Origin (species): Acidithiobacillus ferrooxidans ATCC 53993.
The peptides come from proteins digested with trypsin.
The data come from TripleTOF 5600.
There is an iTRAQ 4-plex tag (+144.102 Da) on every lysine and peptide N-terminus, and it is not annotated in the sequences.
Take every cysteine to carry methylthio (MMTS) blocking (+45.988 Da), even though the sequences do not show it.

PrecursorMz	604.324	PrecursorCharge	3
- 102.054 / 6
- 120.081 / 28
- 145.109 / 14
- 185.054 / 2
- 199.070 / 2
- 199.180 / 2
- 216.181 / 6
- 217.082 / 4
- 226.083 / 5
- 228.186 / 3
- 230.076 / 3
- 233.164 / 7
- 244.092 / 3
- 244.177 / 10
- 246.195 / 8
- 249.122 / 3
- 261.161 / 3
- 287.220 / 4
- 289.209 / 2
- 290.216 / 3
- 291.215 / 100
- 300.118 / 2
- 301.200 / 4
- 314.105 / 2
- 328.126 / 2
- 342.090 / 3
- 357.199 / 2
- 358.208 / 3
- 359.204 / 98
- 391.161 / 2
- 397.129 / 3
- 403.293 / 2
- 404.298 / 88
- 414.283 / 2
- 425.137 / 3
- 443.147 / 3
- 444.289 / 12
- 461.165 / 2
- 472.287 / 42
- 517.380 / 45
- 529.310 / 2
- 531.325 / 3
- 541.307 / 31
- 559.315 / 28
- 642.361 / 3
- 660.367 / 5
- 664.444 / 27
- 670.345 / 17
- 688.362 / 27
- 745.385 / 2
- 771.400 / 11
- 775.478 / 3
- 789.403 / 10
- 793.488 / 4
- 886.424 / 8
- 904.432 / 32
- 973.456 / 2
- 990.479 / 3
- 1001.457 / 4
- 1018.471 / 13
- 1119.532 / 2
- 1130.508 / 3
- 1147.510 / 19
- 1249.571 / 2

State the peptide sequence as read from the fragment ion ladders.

The uncharged mass of the precursor at m/z 604.324 (3+) is 1809.950 Da.

y series, read from the C-terminus, beginning at water plus a proton (19.018):
y1 291.215: +272.197 = K(+144.10)
y2 404.298: +113.083 = L/I
y3 517.380: +113.082 = L/I
y4 664.444: +147.064 = F
y5 793.488: +129.044 = E
From the last y ion to the whole peptide (MH+): 1017.47 = unidentified residues

From the N-terminus, the b series, with one proton (1.007) as its origin:
b1 244.177: +243.170 = V with the terminal +144.10
b2 359.204: +115.027 = D
b3 472.287: +113.083 = L/I
b4 559.315: +87.028 = S
b5 688.362: +129.047 = E
b6 789.403: +101.041 = T
b7 904.432: +115.029 = D
b8 1018.471: +114.039 = N
b9 1147.510: +129.039 = E

Peptide match VDISETDNEFLIK; calc. mass 1809.960 Da. The ladders do not distinguish L from I.

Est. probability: 99%
What each peak is: imm E = 102.054, imm F = 120.081, whole tag = 145.109, int SE-H2O = 199.070, a1 = 216.181, int SE = 217.082, int NE-H2O = 226.083, int DN = 230.076, int FL-CO = 233.164, int NE = 244.092, b1 = 244.177, int FL = 261.161, y1 = 291.215, b2 = 359.204, int NEF = 391.161, y2 = 404.298, a3 = 444.289, b3 = 472.287, y3 = 517.380, a4 = 531.325, b4-H2O = 541.307, b4 = 559.315, a5 = 660.367, y4 = 664.444, y10^2+ = 670.345, b5 = 688.362, b6-H2O = 771.400, y5-H2O = 775.478, b6 = 789.403, y5 = 793.488, b7-H2O = 886.424, b7 = 904.432, a8 = 990.479, b8-NH3 = 1001.457, b8 = 1018.471, b9-NH3 = 1130.508, b9 = 1147.510